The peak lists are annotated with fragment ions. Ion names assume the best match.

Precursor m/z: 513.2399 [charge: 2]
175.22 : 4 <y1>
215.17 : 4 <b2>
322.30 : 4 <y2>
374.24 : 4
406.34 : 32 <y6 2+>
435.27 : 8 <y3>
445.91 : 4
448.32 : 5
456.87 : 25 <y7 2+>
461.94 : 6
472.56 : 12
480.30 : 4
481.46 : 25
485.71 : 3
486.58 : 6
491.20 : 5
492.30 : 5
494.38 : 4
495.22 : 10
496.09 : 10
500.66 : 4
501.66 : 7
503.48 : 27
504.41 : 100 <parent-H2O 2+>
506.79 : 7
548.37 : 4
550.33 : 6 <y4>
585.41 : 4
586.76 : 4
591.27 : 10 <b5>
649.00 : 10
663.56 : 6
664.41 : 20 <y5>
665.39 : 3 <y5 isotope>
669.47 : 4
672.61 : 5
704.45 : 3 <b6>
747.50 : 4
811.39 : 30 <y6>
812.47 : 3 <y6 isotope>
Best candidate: LTM(ox)NDLM(ox)R
Certainty: firm
Competing matches: -
Mods: oxidation on M3 and oxidation on M7
Chemical formula: C40H72N12O15S2
Mass error: -2.8 ppm
Explained intensity: 57%
Bonds covered: 7 of 7
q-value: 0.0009
Precursor neutral mass: 1024.465 Da
Residues the ladder does not order: none

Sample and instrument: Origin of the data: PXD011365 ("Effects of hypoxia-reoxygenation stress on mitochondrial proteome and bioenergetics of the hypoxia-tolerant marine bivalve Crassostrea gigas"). Species of origin: Magallana gigas. Conditions of this sample: material: gill mitochondria. enzyme=trypsin. The peptide ions were fragmented by CID. Fragment tolerance: 0.5 m/z.